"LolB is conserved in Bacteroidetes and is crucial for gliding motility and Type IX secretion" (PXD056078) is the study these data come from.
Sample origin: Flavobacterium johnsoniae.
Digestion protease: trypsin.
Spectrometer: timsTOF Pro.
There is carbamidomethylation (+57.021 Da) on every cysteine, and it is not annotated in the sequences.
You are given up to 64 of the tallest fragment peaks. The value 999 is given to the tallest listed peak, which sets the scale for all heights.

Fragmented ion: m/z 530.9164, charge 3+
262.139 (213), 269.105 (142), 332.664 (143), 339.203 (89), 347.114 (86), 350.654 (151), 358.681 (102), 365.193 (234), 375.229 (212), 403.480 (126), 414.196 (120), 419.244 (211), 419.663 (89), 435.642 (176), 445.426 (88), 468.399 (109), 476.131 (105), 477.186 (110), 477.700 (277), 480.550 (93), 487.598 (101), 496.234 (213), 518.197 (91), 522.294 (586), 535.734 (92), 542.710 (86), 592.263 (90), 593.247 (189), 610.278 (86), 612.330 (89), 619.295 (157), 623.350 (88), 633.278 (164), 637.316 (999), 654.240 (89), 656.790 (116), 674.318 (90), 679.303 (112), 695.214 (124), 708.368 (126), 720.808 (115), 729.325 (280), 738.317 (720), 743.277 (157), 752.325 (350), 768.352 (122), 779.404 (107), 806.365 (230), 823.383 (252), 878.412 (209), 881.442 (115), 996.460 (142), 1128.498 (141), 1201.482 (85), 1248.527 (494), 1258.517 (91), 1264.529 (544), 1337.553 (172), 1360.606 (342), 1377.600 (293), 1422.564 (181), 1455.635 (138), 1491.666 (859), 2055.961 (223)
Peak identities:
| m/z | ion |
|---|---|
| 637.316 | y5 |
| 1491.666 | y12 |
| 522.294 | y4 |
| 1264.529 | y10 |
| 1360.606 | y11-17 |
| 823.383 | b7 |
| 365.193 | int NLH |
| 806.365 | b7-17 |
| 262.139 | y2 |
| 496.234 | int NLHM |
| 375.229 | y3 |
| 996.460 | y8 |
| 768.352 | y6 |
| 656.790 | b11-17^2 |
Rank 1: VNLHMNNMDFIDK
Confidence in the match: 0.99
Not ruled out: none in contention
Formula: C68H107N19O21S2
Mass error: -3.6 ppm
Bonds covered: 8 of 12
Source protein: Translocation and assembly module TamB C-terminal domain-containing protein (SAMN05444388_10262, A0A1M5IEC4)
Taxon: Flavobacterium johnsoniae